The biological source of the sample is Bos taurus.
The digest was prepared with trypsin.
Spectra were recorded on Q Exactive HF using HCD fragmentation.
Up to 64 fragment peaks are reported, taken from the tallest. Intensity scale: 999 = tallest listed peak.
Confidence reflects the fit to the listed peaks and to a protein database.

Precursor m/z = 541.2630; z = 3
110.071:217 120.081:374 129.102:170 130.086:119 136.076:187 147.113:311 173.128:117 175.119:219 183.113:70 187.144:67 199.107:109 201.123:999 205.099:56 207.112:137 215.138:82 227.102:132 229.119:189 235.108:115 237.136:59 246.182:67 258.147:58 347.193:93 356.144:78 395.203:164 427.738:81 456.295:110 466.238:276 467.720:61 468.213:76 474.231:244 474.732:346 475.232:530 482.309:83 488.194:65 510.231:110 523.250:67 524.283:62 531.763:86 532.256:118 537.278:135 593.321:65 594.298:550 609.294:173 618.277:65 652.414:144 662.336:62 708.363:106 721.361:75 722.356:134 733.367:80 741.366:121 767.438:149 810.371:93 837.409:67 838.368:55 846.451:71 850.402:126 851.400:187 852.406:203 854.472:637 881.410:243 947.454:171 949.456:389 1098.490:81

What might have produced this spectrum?
LSSVHN[+0.9840]GGGAFGAAGYR, fairly confident

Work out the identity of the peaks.
175.119  y1
395.203  y3
466.238  y4
537.278  y5
594.298  y6
741.366  y7
1098.490  y12
618.277  y13++
201.123  b2
524.283  b5
810.371  b9
881.410  b10
852.406  y9-NH3
183.113  b2-H2O
173.128  a2
110.071  immonium H
120.081  immonium F
136.076  immonium Y

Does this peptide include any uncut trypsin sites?
No site was missed.

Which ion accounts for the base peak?
m/z: 201.123 | Ion: b2 | Description: the first 2 residues (LS), charge 1+

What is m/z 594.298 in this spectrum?
The peak at m/z 594.298 belongs to y6, i.e. the last 6 residues (GAAGYR), charge 1+.

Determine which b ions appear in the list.
b2, b5, b9 and b10.